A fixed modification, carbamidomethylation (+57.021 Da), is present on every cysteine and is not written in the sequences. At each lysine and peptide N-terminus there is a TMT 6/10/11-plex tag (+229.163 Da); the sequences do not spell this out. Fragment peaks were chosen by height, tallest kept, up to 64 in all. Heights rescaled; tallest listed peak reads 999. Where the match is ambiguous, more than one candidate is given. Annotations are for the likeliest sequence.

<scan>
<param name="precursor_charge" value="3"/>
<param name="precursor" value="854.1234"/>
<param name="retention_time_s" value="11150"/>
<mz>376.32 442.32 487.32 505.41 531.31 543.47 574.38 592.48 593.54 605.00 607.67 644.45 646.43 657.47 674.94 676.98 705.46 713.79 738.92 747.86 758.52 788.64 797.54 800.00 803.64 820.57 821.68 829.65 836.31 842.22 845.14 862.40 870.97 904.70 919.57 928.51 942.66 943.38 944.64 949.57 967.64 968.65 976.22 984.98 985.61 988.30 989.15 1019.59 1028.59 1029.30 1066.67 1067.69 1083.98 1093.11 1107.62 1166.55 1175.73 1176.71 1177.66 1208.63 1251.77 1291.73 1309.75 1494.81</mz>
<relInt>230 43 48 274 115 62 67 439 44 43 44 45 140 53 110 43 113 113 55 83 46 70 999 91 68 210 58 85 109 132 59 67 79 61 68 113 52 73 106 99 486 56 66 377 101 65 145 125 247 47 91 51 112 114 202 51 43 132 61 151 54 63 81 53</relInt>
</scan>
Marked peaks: 376.32 (y1); 505.41 (y2); 592.48 (y3); 705.46 (y4); 820.57 (y5); 967.64 (y6); 1066.67 (y7); 1251.77 (y9); 676.98 (y10++); 543.47 (b3); 644.45 (b4); 758.52 (b5); 829.65 (b6); 944.64 (b7); 1107.62 (b8); 1208.63 (b9); 605.00 (b9++); 1309.75 (b10); 1494.81 (b12); 747.86 (b12++); 797.54 (b13++); 870.97 (b14++); 928.51 (b15++); 984.98 (b16++); 1028.59 (b17++); 1093.11 (b18++); 487.32 (y2-H2O); 574.38 (y3-H2O); 949.57 (y6-H2O); 1176.71 (y8-H2O); 800.00 (y12-H2O++); 1291.73 (b10-H2O); 646.43 (b10-H2O++); 674.94 (b11-H2O++); 738.92 (b12-H2O++); 788.64 (b13-H2O++); 919.57 (b15-H2O++); 976.22 (b16-H2O++); 1019.59 (b17-H2O++); 593.54 (y3 isotope); 821.68 (y5 isotope); 968.65 (y6 isotope); 1067.69 (y7 isotope)
Hits:
- SLLTNADYTTGQVFDLSEK (prob. 0.99)
Calculated monoisotopic mass: 2559.3474 Da
Bond coverage: 15 of 18
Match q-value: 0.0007
Observed mass: 2559.348 Da

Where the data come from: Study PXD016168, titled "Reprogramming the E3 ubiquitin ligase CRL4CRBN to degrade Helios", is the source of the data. Organism of origin: Homo sapiens. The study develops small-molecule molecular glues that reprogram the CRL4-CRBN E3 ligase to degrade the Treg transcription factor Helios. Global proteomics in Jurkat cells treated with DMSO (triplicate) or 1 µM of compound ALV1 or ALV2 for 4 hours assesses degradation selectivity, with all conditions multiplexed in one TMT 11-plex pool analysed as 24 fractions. Conditions of this sample: run type: fraction series; strain: Jurkat; material: cells; health: T-cell acute lymphoblastic leukemia cell line; time: 4 hours; tmt channels: vehicle (DMSO) x3, ALV1 1 µM, ALV2 1 µM; fraction: 15. Enzymatic digestion was performed using trypsin. Run on Orbitrap Fusion Lumos, fragmented with CID. Fragment m/z values are accurate only to about 0.5.